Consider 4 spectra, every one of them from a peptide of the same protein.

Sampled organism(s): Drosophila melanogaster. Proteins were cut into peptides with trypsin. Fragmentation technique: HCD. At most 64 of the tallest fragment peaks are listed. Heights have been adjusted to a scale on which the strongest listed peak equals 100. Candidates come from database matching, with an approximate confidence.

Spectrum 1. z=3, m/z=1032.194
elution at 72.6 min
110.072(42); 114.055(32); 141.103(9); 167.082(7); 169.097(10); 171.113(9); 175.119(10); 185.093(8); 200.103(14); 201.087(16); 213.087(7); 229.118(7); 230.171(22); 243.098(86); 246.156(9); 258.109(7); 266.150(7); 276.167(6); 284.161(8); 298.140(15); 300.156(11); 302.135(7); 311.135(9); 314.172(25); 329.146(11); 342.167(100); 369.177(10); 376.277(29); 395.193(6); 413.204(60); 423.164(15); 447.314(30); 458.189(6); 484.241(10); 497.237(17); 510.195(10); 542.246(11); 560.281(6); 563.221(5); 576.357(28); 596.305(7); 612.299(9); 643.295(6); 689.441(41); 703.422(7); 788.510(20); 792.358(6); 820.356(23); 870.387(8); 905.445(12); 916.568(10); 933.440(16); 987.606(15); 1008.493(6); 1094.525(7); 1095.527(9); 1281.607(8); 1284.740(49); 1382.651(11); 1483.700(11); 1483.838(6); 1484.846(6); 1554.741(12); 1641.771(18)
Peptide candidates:
* [+42.0106]-AEVAETPSVEAQEEVAQPAEAQVLEAK[+229.1629] | very strong
Assigned peaks: b1 at 114.055; int. PA-CO at 141.103; int. PS-H2O at 167.082; int. PA at 169.097; int. VA at 171.113; int. PS at 185.093; int. AQ at 200.103; int. AE at 201.087; int. EV at 229.118; whole tag at 230.171; b2 at 243.098; int. QE at 258.109; int. PSV-H2O at 266.150; int. PSV at 284.161; int. PAE at 298.140; int. EVA at 300.156; int. AET at 302.135; int. EAQ-H2O at 311.135; a3 at 314.172; int. EAQ at 329.146; b3 at 342.167; int. PAEA at 369.177; y1 at 376.277; b4-H2O at 395.193; b4 at 413.204; y2 at 447.314; int. EAQE at 458.189; int. PSVEA at 484.241; int. PAEAQ at 497.237; b5 at 542.246; y3 at 576.357; int. PAEAQV at 596.305; int. PSVEAQ at 612.299; b6 at 643.295; y4 at 689.441; y5 at 788.510; y6 at 916.568; y7 at 987.606; y10 at 1284.740; y12 at 1483.838; y12 isotope at 1484.846

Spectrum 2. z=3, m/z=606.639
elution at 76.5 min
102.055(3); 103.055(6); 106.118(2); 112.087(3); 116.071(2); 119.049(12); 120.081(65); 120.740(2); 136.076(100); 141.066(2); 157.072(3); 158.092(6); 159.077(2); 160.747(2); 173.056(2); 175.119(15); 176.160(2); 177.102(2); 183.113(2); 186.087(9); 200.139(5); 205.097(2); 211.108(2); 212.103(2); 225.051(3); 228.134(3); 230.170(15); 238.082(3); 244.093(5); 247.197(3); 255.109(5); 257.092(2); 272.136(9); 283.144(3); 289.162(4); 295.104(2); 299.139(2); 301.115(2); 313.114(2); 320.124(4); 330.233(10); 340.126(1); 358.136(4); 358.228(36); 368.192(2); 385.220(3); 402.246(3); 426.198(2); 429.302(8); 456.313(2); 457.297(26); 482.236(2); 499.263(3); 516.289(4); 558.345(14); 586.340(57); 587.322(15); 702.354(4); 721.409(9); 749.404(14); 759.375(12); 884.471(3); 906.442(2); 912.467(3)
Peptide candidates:
* [+229.1629]-QVEYYFGDANLNR | very strong
Assigned peaks: imm E at 102.055; imm R-NH3 at 112.087; imm F at 120.081; imm Y at 136.076; y1-NH3 at 158.092; int. GD at 173.056; y1 at 175.119; int. FG-CO at 177.102; int. AN at 186.087; int. NL-CO at 200.139; int. FG at 205.097; int. NL at 228.134; whole tag at 230.170; int. GDA at 244.093; y2-NH3 at 272.136; y2 at 289.162; int. DAN at 301.115; int. FGD at 320.124; a1 at 330.233; int. GDAN at 358.136; b1 at 358.228; y3-NH3 at 385.220; y3 at 402.246; a2 at 429.302; b2 at 457.297; y4-NH3 at 499.263; y4 at 516.289; a3 at 558.345; b3 at 586.340; y5 at 587.322; y6 at 702.354; a4 at 721.409; b4 at 749.404; y7 at 759.375; a5 at 884.471; y8 at 906.442; b5 at 912.467

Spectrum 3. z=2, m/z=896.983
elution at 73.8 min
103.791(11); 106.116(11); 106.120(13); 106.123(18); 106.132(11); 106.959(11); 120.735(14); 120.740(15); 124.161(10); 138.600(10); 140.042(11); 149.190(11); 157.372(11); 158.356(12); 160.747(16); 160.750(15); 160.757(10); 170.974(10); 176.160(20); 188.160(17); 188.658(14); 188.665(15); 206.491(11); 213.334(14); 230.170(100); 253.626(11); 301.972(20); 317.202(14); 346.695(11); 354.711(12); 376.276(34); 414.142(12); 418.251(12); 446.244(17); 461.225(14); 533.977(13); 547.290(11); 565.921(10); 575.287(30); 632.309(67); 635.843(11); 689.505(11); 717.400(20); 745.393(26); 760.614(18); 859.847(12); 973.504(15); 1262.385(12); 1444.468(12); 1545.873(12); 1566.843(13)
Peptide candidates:
* [+229.1629]-SEEGLVEISEDK[+229.1629] | very strong
Assigned peaks: whole tag at 230.170; b1 at 317.202; y1 at 376.276; a2 at 418.251; b2 at 446.244; a3 at 547.290; b3 at 575.287; b4 at 632.309; a5 at 717.400; b5 at 745.393; b7 at 973.504

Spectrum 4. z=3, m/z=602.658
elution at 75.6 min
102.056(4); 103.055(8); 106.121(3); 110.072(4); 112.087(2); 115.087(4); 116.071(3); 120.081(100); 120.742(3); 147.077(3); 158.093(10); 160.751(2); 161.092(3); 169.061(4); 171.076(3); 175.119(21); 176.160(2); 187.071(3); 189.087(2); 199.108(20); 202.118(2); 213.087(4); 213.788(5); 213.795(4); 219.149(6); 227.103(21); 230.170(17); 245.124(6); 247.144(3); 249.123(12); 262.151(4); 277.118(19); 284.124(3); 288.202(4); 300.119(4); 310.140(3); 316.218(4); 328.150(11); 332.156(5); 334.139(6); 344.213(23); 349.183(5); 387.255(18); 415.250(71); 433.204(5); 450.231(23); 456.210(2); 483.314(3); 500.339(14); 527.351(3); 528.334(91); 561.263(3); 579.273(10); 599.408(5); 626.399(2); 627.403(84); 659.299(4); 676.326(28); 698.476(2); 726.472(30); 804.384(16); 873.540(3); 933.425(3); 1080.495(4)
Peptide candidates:
* [+229.1629]-NAIVVFEGAPETSSR | very strong
Assigned peaks: imm E at 102.056; imm R-NH3 at 112.087; imm F at 120.081; y1-NH3 at 158.093; int. TS-CO at 161.092; int. EG-H2O at 169.061; int. TS-H2O at 171.076; y1 at 175.119; int. EG at 187.071; int. TS at 189.087; int. PE-CO at 199.108; int. VF-CO at 219.149; int. PE at 227.103; whole tag at 230.170; y2-NH3 at 245.124; int. VF at 247.144; int. FE-CO at 249.123; y2 at 262.151; int. FE at 277.118; int. PET-H2O at 310.140; a1 at 316.218; int. PET at 328.150; y3-NH3 at 332.156; int. FEG at 334.139; b1 at 344.213; y3 at 349.183; a2 at 387.255; b2 at 415.250; y4-NH3 at 433.204; y4 at 450.231; a3 at 500.339; b3 at 528.334; y5-H2O at 561.263; y5 at 579.273; a4 at 599.408; b4 at 627.403; y6-NH3 at 659.299; y6 at 676.326; a5 at 698.476; b5 at 726.472; y8 at 804.384; b6 at 873.540; y9 at 933.425; y10 at 1080.495

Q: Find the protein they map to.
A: La protein homolog (La, P40796).

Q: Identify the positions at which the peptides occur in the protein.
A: AEVAETPSVEAQEEVAQPAEAQVLEAK (2-28), QVEYYFGDANLNR (57-69), SEEGLVEISEDK (113-124), NAIVVFEGAPETSSR (263-277).

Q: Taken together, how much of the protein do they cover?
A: Coverage = 67/390 residues = 17%.